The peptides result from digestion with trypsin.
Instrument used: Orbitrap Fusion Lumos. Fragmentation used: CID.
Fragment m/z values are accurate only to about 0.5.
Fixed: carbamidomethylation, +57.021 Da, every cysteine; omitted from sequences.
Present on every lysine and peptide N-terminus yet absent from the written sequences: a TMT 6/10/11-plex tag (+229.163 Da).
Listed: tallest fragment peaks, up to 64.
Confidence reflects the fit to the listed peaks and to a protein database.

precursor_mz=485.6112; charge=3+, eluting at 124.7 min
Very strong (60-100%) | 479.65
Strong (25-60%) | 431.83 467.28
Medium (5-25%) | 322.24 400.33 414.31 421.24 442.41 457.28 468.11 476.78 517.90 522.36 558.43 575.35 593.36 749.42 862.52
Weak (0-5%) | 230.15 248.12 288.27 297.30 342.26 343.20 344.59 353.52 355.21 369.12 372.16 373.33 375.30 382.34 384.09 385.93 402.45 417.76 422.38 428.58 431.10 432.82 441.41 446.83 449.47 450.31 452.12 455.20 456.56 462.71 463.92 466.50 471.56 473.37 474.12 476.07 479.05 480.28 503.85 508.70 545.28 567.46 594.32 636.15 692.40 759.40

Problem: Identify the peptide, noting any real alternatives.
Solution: {"ISDFGLATVFR": "99%"}

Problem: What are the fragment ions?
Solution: y2 at 322.24 | y3 at 421.24 | y4 at 522.36 | y5 at 593.36 | y5^2 at 297.30 | b3 at 545.28 | b4 at 692.40 | b5 at 749.42 | b5^2 at 375.30 | b6 at 862.52 | b6^2 at 431.83 | b7^2 at 467.28 | b8^2 at 517.90 | b9^2 at 567.46 | y5-18 at 575.35 | b9-18^2 at 558.43 | parent-18^3 at 479.65 | y3+i at 422.38 | y5+i at 594.32

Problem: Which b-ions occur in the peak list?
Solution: b3, b4, b5, b6, b7, b8 and b9.